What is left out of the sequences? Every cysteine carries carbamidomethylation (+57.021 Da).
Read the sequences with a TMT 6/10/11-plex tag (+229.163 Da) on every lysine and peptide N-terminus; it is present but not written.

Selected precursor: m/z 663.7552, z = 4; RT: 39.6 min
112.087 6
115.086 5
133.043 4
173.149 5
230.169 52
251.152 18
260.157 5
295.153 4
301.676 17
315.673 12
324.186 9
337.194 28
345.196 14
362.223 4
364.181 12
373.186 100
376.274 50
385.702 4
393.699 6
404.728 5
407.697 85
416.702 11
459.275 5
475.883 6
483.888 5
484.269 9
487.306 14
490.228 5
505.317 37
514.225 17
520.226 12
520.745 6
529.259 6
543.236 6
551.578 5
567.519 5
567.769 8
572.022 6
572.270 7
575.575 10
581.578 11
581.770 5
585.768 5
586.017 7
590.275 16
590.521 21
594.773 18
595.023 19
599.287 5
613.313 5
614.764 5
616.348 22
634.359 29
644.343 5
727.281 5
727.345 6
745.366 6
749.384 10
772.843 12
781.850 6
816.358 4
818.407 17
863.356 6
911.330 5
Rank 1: DREDS(ph)PERCS(ph)DS(ph)DEEK (prob. 0.95)
Modifications: phosphorylation on S5, phosphorylation on S10 and phosphorylation on S12
Molecular formula: C89[13C]8H159N26[15N]2O50P3S
Cleavages seen: 8 of 15
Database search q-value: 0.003
Protein match: Clathrin interactor 1 (CLINT1, Q14677)
Position in protein: 223-238
Protein's organism: Homo sapiens
Observed mass: 2650.992 Da
Residues whose order the peaks leave open: S5-S12
Annotated peaks:
b4^2 373.186
b5-H3PO4^2 407.697
cleaved tag 230.169
y1 376.274
y2 505.317
y3 634.359
y3-H2O 616.348
b2^2 251.152
y5-H3PO4 818.407
y2-H2O 487.306
b1 345.196
b3^2 315.673
b4-H2O^2 364.181
y4 749.384
b2-NH3 484.269
b7-H3PO4^2 520.745
R-NH3 immonium 112.087
b4 745.366
internal-PERC 543.236
b3-NH3 613.313
C(cam) immonium 133.043

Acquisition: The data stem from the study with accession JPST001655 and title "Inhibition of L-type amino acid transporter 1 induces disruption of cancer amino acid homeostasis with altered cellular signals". Origin (species): Homo sapiens. Sample details: material: biliary tract cancer cells; strain: KKU-100; time: 15 min; extract: Fe(III)-IMAC phosphopeptide enrichment. enzyme=trypsin. Acquired on Q Exactive.